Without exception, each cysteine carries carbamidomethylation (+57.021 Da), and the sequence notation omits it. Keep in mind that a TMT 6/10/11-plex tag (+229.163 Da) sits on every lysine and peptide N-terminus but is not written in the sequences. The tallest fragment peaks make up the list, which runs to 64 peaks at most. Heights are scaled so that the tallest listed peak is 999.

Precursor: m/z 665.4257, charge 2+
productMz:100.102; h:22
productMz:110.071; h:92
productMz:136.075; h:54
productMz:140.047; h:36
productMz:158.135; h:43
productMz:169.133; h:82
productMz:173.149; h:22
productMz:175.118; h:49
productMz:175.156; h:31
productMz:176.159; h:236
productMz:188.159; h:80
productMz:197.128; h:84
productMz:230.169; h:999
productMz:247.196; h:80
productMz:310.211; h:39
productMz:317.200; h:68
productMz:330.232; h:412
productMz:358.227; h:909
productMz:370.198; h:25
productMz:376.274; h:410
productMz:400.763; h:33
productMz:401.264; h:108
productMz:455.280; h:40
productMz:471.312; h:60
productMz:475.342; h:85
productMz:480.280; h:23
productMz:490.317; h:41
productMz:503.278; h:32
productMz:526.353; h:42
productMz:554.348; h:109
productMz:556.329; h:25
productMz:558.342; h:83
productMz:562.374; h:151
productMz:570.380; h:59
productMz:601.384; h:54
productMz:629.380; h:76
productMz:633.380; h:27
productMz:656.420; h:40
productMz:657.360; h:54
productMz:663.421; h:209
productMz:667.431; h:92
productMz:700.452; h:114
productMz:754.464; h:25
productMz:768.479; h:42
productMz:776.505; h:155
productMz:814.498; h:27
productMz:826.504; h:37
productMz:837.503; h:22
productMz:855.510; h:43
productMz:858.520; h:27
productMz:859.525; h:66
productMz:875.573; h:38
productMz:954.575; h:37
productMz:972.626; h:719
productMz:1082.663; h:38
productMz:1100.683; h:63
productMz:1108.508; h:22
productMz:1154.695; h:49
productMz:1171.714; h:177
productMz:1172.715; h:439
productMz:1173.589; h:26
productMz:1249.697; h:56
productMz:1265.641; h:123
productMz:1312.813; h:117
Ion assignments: 376.274 is y1, 475.342 is y2, 562.374 is y3, 663.421 is y4, 776.505 is y5, 875.573 is y6, 972.626 is y7, 358.227 is b1, 455.280 is b2, 554.348 is b3, 667.431 is b4, 768.479 is b5, 855.510 is b6, 954.575 is b7, 837.503 is b6-H2O, 330.232 is a1, 526.353 is a3, 656.420 is precursor-H2O++, 169.133 is PV-CO internal, 197.128 is PV internal, 310.211 is PVL internal, 230.169 is whole tag
Peptide matches:
1. QPVLTSVK, very high
Molecular formula: C55[13C]8H110N12[15N]2O16 | Matched intensity: 62% | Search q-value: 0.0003 | Protein: Poly [ADP-ribose] polymerase (NEMVEDRAFT_v1g88877, A7RPC2) | Precursor neutral mass: 1328.837 Da | Order not shown by the fragments: none

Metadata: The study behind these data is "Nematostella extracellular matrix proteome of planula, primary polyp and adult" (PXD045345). The sample analysed here came from Nematostella vectensis. Experimental condition: material: decellularized mesoglea (extracellular matrix). Digestion of the proteins employed trypsin. Data acquired on Q Exactive.